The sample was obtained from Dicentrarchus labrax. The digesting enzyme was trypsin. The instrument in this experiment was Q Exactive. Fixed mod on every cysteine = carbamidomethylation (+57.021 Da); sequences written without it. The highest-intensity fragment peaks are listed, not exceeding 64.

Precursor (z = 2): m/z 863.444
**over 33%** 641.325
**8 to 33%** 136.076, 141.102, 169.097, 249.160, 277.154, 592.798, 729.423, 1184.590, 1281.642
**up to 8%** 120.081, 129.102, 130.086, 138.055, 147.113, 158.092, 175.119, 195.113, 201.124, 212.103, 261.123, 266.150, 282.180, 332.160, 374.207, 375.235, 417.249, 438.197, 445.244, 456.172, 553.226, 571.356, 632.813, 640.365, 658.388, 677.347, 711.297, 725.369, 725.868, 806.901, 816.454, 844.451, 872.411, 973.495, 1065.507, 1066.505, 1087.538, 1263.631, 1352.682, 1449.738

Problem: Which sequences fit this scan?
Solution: LYPAPPNEDASPVSLR
Confidence: 0.99
Competing matches: none

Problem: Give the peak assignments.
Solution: y12++ (641.325); y12 (1281.642); y11 (1184.590); a2 (249.160); b2 (277.154); int. PA (169.097); Imm-Y (136.076); y11++ (592.798); y7 (729.423); int. PA-CO (141.102); y8 (844.451); y14 (1449.738); y5 (571.356); y1 (175.119); y10 (1087.538); b3 (374.207); y9 (973.495); y6 (658.388); y14++ 13C (725.868); int. PPNED (553.226); y13 (1352.682); y14++ (725.369); int. PN (212.103); int. PPNE (438.197); a4 (417.249); y12-NH3++ (632.813); b4 (445.244); y15++ (806.901); y12-H2O (1263.631); int. PAP (266.150); int. YPA (332.160); int. SL (201.124); y3 (375.235); int. YP (261.123); int. PP (195.113); int. PNED (456.172); y1-NH3 (158.092)

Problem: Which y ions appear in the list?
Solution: y1, y3, y5, y6, y7, y8, y9, y10, y11, y12, y13, y14 and y15.

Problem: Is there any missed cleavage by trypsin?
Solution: Zero missed sites.

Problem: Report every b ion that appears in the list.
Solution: b2, b3 and b4.